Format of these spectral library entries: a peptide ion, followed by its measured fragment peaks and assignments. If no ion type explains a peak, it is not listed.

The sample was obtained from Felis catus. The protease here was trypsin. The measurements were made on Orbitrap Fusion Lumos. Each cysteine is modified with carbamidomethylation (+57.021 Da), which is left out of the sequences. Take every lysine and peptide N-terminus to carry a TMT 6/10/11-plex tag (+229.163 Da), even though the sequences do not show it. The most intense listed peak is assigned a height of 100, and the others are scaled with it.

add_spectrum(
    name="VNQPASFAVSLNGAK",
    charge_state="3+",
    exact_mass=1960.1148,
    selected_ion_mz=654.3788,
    mz=np.array([120.080,230.169,329.237,376.274,443.280,447.311,464.263,504.333,543.345,571.338,601.349,618.375,714.431,731.458,739.428,801.465,808.448,818.491,826.459,900.529,917.558,945.531,955.515,973.527,1044.562,1143.633,1212.651,1230.660]),
    intensity=np.array([56.5,46.3,12.6,51.9,9.9,22.8,10.4,69.9,13.0,99.5,25.9,100.0,8.1,20.9,36.7,23.7,79.9,39.3,53.3,6.6,17.8,8.6,13.3,28.1,42.9,7.2,19.4,7.2]),
    assignment=["imm(F)","cleaved tag","b1+","y1+","b2+","y2+","y12+++","y3+","a3+","b3+","y4-NH3+","y4+","y5-NH3+","y5+","b5+","y6-NH3+","b6-H2O+","y6+","b6+","y7-NH3+","y7+","a7+","b7-H2O+","b7+","b8+","b9+","b10-H2O+","b10+"]
)
Assignment confidence: very high

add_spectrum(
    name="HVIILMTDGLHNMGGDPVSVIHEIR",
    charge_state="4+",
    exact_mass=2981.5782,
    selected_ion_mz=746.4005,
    mz=np.array([110.071,175.119,230.170,252.110,267.109,277.656,288.203,290.195,334.198,346.737,367.230,380.192,417.247,427.249,466.298,525.308,537.279,554.305,579.382,605.348,667.390,692.466,766.458,787.439,787.941,805.550,853.487,936.589,952.554,953.566,958.989,967.495,967.996,1049.609,1100.064,1100.571,1152.666,1209.685,1322.763]),
    intensity=np.array([23.3,13.8,19.2,5.8,6.4,12.0,19.0,7.3,6.1,11.3,15.8,5.1,10.1,8.6,27.8,7.1,6.0,31.9,35.1,9.3,30.3,26.4,16.6,15.3,20.0,16.8,80.3,9.3,8.3,9.1,7.8,45.2,100.0,15.4,5.1,11.6,10.3,6.5,8.7]),
    assignment=["imm(H)","y1+","cleaved tag","int(HN)","int(HE)","y4++","y2+","b3++","y5++","b4++","b1+","int(IHE)","y3+","y7++","b2+","y9++","y4-NH3+","y4+","b3+","b9++","y5+","b4+","y6+","b12++","b12++ iso1","b5+","y7+","b6+","y8+","y8+ iso1","b16-NH3++","b16++","b16++ iso1","y9+","b19-H2O++","b19-H2O++ iso1","b8+","b9+","b10+"]
)
Assignment confidence: very high